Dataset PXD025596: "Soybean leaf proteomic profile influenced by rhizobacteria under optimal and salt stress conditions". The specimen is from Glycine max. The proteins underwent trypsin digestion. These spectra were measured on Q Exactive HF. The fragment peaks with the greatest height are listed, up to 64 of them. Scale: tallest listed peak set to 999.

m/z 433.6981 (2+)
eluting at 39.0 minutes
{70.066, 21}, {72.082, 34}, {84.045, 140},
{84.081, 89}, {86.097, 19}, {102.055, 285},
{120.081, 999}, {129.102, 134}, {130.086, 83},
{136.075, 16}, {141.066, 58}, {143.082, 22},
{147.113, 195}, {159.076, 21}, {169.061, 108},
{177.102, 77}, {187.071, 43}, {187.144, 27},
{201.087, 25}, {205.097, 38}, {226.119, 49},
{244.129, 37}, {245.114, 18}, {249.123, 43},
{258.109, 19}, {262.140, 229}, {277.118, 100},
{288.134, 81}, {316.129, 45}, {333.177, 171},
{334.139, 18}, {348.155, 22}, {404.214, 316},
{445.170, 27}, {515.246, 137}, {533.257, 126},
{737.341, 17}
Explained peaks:
- imm(E-H2O), 84.05
- imm(K-NH3), 84.08
- a1, 102.06
- imm(F), 120.08
- y1-H2O, 129.10
- y1-NH3, 130.09
- AA internal, 143.08
- y1, 147.11
- a2, 159.08
- b2-H2O, 169.06
- GF-CO internal, 177.10
- b2, 187.07
- EA internal, 201.09
- GF internal, 205.10
- y2-H2O, 244.13
- y2-NH3, 245.11
- FE-CO internal, 249.12
- AAD internal, 258.11
- y2, 262.14
- FE internal, 277.12
- b3-H2O, 316.13
- y3, 333.18
- b3, 334.14
- FEA internal, 348.16
- y4, 404.21
- b4-H2O, 445.17
- y5-H2O, 515.25
- y5, 533.26
- y7, 737.34
Proposed peptides: {"EGFEAADK": "high"}
PTMs: none; Calculated mass: 865.3818 Da; Matched intensity: 92%; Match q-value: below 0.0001; Order not fixed by the main ion series: none